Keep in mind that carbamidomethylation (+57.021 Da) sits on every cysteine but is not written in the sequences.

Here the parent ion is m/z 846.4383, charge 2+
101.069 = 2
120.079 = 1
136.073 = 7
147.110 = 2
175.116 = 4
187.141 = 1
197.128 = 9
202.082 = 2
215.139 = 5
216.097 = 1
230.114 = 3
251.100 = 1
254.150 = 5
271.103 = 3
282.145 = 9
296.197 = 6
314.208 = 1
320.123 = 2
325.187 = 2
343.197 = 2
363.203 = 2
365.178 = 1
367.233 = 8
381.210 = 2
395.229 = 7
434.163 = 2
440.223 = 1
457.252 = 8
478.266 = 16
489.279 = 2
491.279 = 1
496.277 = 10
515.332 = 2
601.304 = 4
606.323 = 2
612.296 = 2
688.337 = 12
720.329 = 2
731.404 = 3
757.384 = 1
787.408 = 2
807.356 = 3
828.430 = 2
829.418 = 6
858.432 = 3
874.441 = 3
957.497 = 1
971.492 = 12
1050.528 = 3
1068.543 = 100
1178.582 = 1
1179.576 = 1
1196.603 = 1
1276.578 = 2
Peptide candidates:
#1 QTARSGRNQSVLCSK: 0.90
Modified residues: only the fixed ones
Monoisotopic mass: 1690.8533 Da
Intensity explained: 41%
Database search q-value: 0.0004
Precursor neutral mass: 1690.862 Da
Explained peaks: 101.069: a1; 147.110: y1; 216.097: QS internal; 230.114: b2; 440.223: b4-NH3; 457.252: b4; 601.304: b6; 606.323: y5; 1068.543: b10-H2O

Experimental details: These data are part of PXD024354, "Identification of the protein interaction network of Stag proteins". organism=Homo sapiens. Sample conditions: strain: HCT116 RAD21-mAID-mClover OsTIR1; material: chromatin-bound protein immunoprecipitate. enzyme=trypsin. The peptides were measured on Q Exactive. Processing: isotope clusters collapsed and converted to charge 1; other peaks left as measured.